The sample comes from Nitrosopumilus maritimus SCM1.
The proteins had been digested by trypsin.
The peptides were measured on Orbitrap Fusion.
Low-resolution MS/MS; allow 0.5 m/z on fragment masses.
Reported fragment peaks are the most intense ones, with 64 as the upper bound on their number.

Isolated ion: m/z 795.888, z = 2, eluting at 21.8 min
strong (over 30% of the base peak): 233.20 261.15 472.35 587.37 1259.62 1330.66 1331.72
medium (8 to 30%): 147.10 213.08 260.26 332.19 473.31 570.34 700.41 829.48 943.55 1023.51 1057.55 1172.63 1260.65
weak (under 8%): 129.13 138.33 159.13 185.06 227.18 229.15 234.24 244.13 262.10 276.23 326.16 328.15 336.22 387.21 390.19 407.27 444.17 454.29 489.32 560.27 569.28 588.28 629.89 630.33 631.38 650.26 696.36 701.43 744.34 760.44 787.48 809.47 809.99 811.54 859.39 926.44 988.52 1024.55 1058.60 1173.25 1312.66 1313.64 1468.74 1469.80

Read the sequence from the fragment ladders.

A precursor at m/z 795.888 with charge 2+ means a neutral mass of 1589.761 Da.

y ions, from the C-terminus, starting at water plus a proton (19.018):
y1 147.10: +128.08 = K/Q
y2 260.26: +113.16 = L/I
y4 472.35: +212.09 = tentatively D + P, or L/I + V, order unknown
y5 587.37: +115.02 = D
y6 700.41: +113.04 = L/I
y7 829.48: +129.07 = E
y8 943.55: +114.07 = N
y9 1057.55: +114.00 = N
y10 1172.63: +115.08 = D
y11 1259.62: +86.99 = S
y12 1330.66: +71.04 = A
Mass difference, last y ion to MH+: 260.11 = tentatively E + M, or F + L/I, or L/I + M(+15.99), or P + Y, order unknown

b series, N-terminal end first, starting from the mass of a proton (1.007):
b2 261.15: +260.14 = tentatively E + M, or F + L/I, or L/I + M(+15.99), or P + Y, order unknown
b3 332.19: +71.04 = A

Partial sequence: {260.14}ASDNNELD{212.09}L(K/Q). Read L as L or I.

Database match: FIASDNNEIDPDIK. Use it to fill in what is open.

260.14 = FI (calculated 260.152)
212.09 = PD (calculated 212.080)
Whole peptide: calculated 1589.757 Da, measured 1589.761.

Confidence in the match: 99%
Peak labels: 147.10 (y1), 260.26 (y2), 472.35 (y4), 587.37 (y5), 700.41 (y6), 829.48 (y7), 943.55 (y8), 1057.55 (y9), 1172.63 (y10), 1259.62 (y11), 1330.66 (y12), 261.15 (b2), 332.19 (b3), 129.13 (y1-H2O), 454.29 (y4-H2O), 569.28 (y5-H2O), 570.34 (y5-NH3), 811.54 (y7-H2O), 926.44 (y8-NH3), 1312.66 (y12-H2O), 244.13 (b2-NH3), 631.38 (b6-NH3), 744.34 (b7-H2O), 233.20 (a2), 473.31 (y4 iso1), 588.28 (y5 iso1), 701.43 (y6 iso1), 1058.60 (y9 iso1), 1260.65 (y11 iso1)